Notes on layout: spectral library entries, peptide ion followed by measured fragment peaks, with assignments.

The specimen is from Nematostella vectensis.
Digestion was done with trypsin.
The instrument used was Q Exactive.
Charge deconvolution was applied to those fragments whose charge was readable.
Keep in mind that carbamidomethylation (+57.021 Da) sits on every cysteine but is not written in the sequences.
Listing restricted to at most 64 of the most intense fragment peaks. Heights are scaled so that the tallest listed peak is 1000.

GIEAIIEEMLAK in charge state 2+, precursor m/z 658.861
{296.196, 40} | {298.140, 53} |
{300.155, 202} b3 | {312.155, 94} |
{312.191, 35} | {330.166, 112} |
{331.233, 45} y3 | {340.186, 406} |
{371.192, 426} b4 | {397.244, 36} |
{411.225, 57} | {419.240, 54} |
{425.237, 98} | {427.238, 44} |
{429.234, 699} | {435.245, 45} |
{443.248, 152} | {453.270, 41} |
{456.283, 95} a5 | {462.275, 58} y4 |
{484.277, 170} b5 | {522.293, 39} |
{532.329, 39} | {540.310, 69} |
{542.316, 113} | {556.275, 33} |
{571.310, 51} | {574.286, 60} y5-NH3 |
{591.317, 150} y5 | {607.347, 110} |
{609.341, 43} | {620.856, 39} |
{625.357, 105} | {629.349, 37} |
{642.347, 35} | {649.854, 44} p-H2O^2+ |
{661.316, 99} | {687.360, 41} |
{688.344, 36} | {717.407, 680} |
{720.354, 398} y6 | {734.373, 59} |
{738.448, 69} | {739.435, 41} |
{756.393, 80} | {760.395, 40} |
{774.404, 45} | {805.417, 79} |
{806.405, 43} | {829.437, 37} |
{830.492, 206} | {833.443, 1000} y7 |
{835.463, 39} | {869.476, 111} |
{872.450, 24} | {887.135, 62} |
{887.487, 77} | {943.577, 86} |
{946.525, 444} y8 | {984.547, 34} |
{1017.563, 387} y9 | {1031.509, 73} |
{1146.604, 278} y10 | {1169.667, 375}
ID confidence: confident, 99%

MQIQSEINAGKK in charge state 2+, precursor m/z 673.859
{101.071, 36} immonium Q | {104.053, 262} immonium M |
{105.066, 47} | {110.072, 44} |
{120.081, 29} | {129.102, 129} y1-H2O |
{130.086, 93} y1-NH3 | {140.047, 47} |
{147.113, 90} y1 | {149.074, 150} |
{175.107, 46} | {181.061, 25} |
{203.102, 37} | {214.154, 20} QI-CO internal |
{216.098, 87} QS internal | {230.113, 29} |
{242.150, 49} QI internal | {243.080, 81} b2-NH3 |
{244.165, 22} | {260.106, 642} b2 |
{266.077, 23} | {307.142, 29} |
{314.097, 29} | {331.124, 73} |
{332.228, 35} y3 | {373.190, 102} b3 |
{403.264, 22} y4 | {432.240, 19} |
{470.206, 36} | {508.277, 38} |
{517.309, 51} y5 | {571.250, 62} b5-NH3 |
{599.340, 27} | {615.835, 42} |
{630.393, 50} y6 | {664.829, 20} |
{701.855, 23} | {759.436, 43} y7 |
{819.422, 45} | {846.468, 249} y8 |
{870.468, 20} | {898.463, 30} |
{928.426, 34} | {956.520, 26} y9-H2O |
{957.500, 115} y9-NH3 | {969.535, 24} |
{974.526, 223} y9 | {997.526, 42} |
{1015.534, 123} | {1047.553, 24} |
{1068.597, 34} | {1070.581, 19} y10-NH3 |
{1087.608, 421} y10 | {1096.597, 42} |
{1130.558, 54} | {1143.509, 43} |
{1195.664, 29} | {1198.652, 73} y11-NH3 |
{1199.595, 20} | {1215.672, 45} y11 |
{1217.551, 24} | {1311.672, 88} |
{1329.668, 38} | {1345.693, 1000}
ID confidence: confident, 99%